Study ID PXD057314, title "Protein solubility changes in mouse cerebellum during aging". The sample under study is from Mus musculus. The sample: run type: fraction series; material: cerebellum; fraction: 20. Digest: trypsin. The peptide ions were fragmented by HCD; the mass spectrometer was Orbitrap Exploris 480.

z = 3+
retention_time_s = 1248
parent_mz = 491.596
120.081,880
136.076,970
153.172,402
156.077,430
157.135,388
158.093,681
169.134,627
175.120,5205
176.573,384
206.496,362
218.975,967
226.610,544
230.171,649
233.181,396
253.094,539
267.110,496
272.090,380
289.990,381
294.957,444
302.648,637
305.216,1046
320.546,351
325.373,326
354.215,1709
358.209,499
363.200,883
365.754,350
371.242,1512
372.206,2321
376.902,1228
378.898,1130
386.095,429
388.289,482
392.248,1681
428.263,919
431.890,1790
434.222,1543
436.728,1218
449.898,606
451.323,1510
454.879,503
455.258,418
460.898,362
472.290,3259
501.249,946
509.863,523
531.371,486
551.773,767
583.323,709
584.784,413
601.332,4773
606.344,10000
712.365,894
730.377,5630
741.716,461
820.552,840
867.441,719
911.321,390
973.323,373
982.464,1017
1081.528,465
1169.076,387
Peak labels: {"y1 +R": 175.120, "y3 +PV": 371.242, "y4 +T": 472.290, "y5 +E": 601.332, "y6 +E": 730.377, "y7 +H": 867.441, "y7++": 434.222, "y8 +D": 982.464, "y9 +V": 1081.528, "b1 +(+304.21)-S": 392.248, "b3 +VD": 606.344, "b4++ +H": 372.206, "b5++ +E": 436.728, "b6++ +E": 501.249, "b7++ +T": 551.773, "y1-NH3": 158.093, "y3-NH3": 354.215, "y5-H2O": 583.323, "y6-H2O": 712.365, "b4-H2O++": 363.200, "int. DH": 253.094, "int. HE": 267.110, "tag ion": 305.216}
Interpretation: (+304.21)-SVDHEETPVR
Chance of being right: 99%
Molecular formula: C56[13C]7H102N16[15N]2O22
Monoisotopic mass: 1471.7592 Da
Matched intensity: 67%
Backbone bonds with an ion: 8 of 9
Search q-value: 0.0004
Organism: Mus musculus
Stretches of unproven order: P8-V9